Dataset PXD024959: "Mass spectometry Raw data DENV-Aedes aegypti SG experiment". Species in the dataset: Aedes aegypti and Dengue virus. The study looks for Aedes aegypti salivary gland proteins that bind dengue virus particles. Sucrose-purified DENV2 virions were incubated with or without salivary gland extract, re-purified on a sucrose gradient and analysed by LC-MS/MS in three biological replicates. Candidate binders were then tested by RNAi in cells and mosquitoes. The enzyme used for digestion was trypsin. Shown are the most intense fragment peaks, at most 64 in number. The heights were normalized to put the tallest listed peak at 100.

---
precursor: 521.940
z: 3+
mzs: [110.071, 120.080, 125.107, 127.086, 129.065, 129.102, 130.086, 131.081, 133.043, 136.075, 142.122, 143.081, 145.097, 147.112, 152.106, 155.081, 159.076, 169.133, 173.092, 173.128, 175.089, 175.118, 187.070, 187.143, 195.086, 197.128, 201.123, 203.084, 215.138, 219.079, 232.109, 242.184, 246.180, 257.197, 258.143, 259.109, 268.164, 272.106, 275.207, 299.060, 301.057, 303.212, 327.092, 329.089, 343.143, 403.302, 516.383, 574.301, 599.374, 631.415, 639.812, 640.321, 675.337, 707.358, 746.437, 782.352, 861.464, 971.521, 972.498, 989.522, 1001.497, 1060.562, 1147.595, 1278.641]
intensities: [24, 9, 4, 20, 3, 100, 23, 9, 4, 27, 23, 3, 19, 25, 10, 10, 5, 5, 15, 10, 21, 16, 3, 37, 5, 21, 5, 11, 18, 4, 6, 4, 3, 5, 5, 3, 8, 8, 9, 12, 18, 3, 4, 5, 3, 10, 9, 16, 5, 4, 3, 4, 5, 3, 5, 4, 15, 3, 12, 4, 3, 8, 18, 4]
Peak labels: y1 +K 147.112; y2 +K 275.207; y3 +K 403.302; y4 +L 516.383; y5 +D 631.415; y6 +D 746.437; y7 +D 861.464; y8 +Q 989.522; y9 +A 1060.562; y10 +S 1147.595; y10 2+ 574.301; y11 +M 1278.641; y11 2+ 639.812; y12 2+ +A 675.337; b2 +LT 215.138; y1-H2O 129.102; y1-NH3 130.086; y2-H2O 257.197; y8-H2O 971.521; y8-NH3 972.498; b2-H2O 197.128; b3-H2O 268.164; a2 187.143
ID: LTAMSAQDDDLKKK (99%)
Mods: none | Matched intensity: 50% | Cleavages seen: 12 of 13 | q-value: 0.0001 | Species: Aedes aegypti | Observed mass: 1562.798 Da